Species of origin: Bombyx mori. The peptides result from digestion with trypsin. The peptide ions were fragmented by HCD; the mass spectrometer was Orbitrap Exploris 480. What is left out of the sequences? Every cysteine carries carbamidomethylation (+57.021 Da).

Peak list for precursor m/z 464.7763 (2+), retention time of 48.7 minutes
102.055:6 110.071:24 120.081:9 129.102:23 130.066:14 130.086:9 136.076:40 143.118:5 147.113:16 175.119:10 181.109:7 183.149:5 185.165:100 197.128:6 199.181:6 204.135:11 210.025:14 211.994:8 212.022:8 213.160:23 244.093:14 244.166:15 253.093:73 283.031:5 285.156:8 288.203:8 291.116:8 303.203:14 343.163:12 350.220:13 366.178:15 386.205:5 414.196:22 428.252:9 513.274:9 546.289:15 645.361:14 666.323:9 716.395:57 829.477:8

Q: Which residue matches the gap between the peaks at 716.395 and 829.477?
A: The gap equals 113.082 and corresponds to leucine or isoleucine (L/I), which has a residue mass of 113.084.

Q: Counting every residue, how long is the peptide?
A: 9 amino acid residues.

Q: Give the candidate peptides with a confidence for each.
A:
1) VIAVNEVGK - 0.99

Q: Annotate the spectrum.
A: 102.06 -> immonium E, 129.10 -> y1-H2O, 130.09 -> y1-NH3, 147.11 -> y1, 185.17 -> a2, 204.14 -> y2, 213.16 -> b2, 285.16 -> int AVN, 303.20 -> y3, 343.16 -> int VNE, 414.20 -> int AVNE, 546.29 -> y5, 645.36 -> y6, 716.40 -> y7, 829.48 -> y8

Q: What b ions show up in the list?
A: b2.

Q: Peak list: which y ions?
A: y1, y2, y3, y5, y6, y7 and y8.

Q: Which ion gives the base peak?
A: The peak at m/z 185.165 comes from a2, that is, the first 2 residues (VI), charge 1+, minus CO.

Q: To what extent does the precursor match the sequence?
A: Compared with the calculated m/z (464.7767), the error amounts to -1.0 ppm.